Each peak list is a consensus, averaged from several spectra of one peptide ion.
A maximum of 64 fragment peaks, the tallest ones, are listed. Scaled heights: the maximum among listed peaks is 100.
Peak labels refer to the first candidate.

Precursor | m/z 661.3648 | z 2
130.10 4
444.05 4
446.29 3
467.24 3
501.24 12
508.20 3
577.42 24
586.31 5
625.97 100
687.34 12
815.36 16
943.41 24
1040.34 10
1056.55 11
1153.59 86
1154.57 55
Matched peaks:
* 586.31 = y5
* 687.34 = y6 +T
* 815.36 = y7 +Q
* 943.41 = y8 +Q
* 1056.55 = y9 +L
* 1153.59 = y10 +P
* 577.42 = y10 2+
* 625.97 = y11 2+ +P
* 1154.57 = y10 isotope
Best match: APPLQQTQSVPR [99%]
Mods: none | Elemental formula: C57H96N18O18 | Theoretical neutral mass: 1320.7150 Da | Explained intensity: 89% | Order not shown by the fragments: Q8-R12

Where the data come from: Biological source: Zea mays. MS/MS fragmentation: HCD. Expect fragment mass errors of up to 0.5 m/z.